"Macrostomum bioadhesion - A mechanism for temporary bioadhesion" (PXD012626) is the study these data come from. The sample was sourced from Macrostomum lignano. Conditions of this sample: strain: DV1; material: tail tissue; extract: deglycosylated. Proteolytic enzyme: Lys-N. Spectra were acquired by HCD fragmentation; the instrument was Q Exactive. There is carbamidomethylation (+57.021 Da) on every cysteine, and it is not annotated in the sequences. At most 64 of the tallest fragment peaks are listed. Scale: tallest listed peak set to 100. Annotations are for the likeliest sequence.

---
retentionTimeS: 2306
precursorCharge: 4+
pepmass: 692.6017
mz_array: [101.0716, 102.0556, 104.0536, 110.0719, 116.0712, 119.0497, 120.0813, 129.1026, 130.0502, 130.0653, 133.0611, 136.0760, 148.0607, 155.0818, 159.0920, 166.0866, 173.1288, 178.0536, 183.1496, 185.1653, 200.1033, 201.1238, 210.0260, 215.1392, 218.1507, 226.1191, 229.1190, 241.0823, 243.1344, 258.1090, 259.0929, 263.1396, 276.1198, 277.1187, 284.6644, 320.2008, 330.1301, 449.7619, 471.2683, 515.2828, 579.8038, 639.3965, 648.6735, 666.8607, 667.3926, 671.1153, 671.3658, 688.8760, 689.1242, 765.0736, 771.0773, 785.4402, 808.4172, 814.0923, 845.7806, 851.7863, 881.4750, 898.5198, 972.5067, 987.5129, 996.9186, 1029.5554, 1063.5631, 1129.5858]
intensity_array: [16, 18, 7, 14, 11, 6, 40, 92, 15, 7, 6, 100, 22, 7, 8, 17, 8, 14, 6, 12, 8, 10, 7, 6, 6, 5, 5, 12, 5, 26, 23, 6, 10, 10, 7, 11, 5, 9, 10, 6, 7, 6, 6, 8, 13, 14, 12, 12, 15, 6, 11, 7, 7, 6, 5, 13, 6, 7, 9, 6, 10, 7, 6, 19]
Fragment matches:
101.0716: imm(Q)
102.0556: imm(E)
104.0536: imm(M)
110.0719: imm(H)
129.1026: b(2)^2+
130.0502: y(1)-H2O
136.0760: imm(Y)
148.0607: y(1)
173.1288: internal-SL-CO
200.1033: internal-AQ
201.1238: internal-SL
258.1090: y(2)-H2O
259.0929: y(2)-NH3
263.1396: internal-YV
276.1198: y(2)
330.1301: y(3)-NH3
449.7619: b(7)^2+
515.2828: b(8)^2+
579.8038: b(9)^2+
648.6735: b(17)^3+
785.4402: b(6)
898.5198: b(7)
972.5067: b(17)^2+
1029.5554: b(8)
1063.5631: b(19)-H2O^2+
1129.5858: b(20)^2+
Interpretation: KKHEYVIMESDSLARVGISNYAQE (90%)
Elemental formula: C120H191N33O40S | Calculated monoisotopic mass: 2766.3647 Da | Precursor error: +4.7 ppm | Intensity explained: 56% | Bonds covered: 9 of 23 | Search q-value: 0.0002 | Source protein: Glycine cleavage system H protein (A0A1I8H0W8) | Location: 52-75 | Organism: Macrostomum lignano | Measured neutral mass: 2766.378 Da | Residues whose order the peaks leave open: H3-V6, S10-G17, I18-N20, Y21-A22